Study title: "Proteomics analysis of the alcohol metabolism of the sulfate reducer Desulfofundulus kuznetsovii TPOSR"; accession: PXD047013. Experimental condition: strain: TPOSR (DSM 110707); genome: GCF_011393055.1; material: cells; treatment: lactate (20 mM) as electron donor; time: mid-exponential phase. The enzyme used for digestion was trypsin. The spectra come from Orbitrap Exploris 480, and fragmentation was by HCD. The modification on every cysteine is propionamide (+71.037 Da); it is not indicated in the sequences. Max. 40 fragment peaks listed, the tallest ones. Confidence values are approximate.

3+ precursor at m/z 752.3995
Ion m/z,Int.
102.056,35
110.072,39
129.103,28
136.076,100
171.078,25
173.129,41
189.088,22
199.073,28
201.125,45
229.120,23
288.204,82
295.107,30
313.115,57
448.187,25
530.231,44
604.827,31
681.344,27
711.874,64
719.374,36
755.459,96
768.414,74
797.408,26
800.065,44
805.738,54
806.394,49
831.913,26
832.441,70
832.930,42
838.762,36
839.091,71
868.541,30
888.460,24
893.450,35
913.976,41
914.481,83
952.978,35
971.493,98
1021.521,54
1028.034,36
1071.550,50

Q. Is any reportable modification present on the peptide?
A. No, there is none to report.

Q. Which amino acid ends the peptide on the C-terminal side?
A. Arginine (R).

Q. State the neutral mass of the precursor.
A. 2254.177 Da, obtained as 3 × (m/z − 1.00728).

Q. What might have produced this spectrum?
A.
* LSLDYQIVDAYKEASRDLR (0.99)

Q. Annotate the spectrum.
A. 288.204 [y2], 604.827 [y10^2], 711.874 [y12^2], 768.414 [y13^2], 832.441 [y14^2], 913.976 [y15^2], 971.493 [y16^2], 1028.034 [y17^2], 1071.550 [y18^2], 201.125 [b2], 173.129 [a2], 229.120 [int(LD)], 102.056 [E immonium], 136.076 [Y immonium], 914.481 [y15^2 iso1]

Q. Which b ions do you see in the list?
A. b2.

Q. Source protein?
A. Methyl-accepting chemotaxis protein (SAMN02745219_01764, A0A1M6GK84, Desulfofundulus thermosubterraneus), residues 48 to 66.

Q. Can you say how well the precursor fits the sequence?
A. Calculated m/z: 752.3937; error: +7.7 ppm.